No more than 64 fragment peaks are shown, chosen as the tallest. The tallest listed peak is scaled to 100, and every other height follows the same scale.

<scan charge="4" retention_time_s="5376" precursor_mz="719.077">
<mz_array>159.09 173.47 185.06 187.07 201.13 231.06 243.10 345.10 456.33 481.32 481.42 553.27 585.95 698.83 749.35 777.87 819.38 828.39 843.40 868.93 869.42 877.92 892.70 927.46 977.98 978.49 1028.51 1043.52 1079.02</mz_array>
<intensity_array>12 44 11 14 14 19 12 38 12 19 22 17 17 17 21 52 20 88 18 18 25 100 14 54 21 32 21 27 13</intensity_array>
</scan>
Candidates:
1. DDNWGETTTVVTGTSEHSISHDDLTR, probability 0.99
Mods: none | Matched intensity: 70% | Backbone bonds with an ion: 12 of 25 | From protein: Vang-like protein 2 (VANGL2, Q9ULK5) | Residues: 65-90 | Order not fixed by the main ion series: W4-T7, S15-H17, S18-I19, S20-R26
Assigned peaks: 159.09 imm W, 187.07 internal GE, 201.13 internal TV, 231.06 b2, 345.10 b3, 698.83 y12++, 749.35 y13++, 777.87 y14++, 819.38 y15-H2O++, 828.39 y15++, 843.40 y7, 868.93 y16-H2O++, 877.92 y16++, 927.46 y17++, 977.98 y18++, 1028.51 y19++, 1043.52 y9

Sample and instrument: The specimen is from Homo sapiens. Experimental condition: material: immortalized podocytes, streptavidin pulldown; treatment: BioID bait Rac1; genotype: nucleotide-free mutant. Digestion protease: trypsin. MS used: Orbitrap Fusion.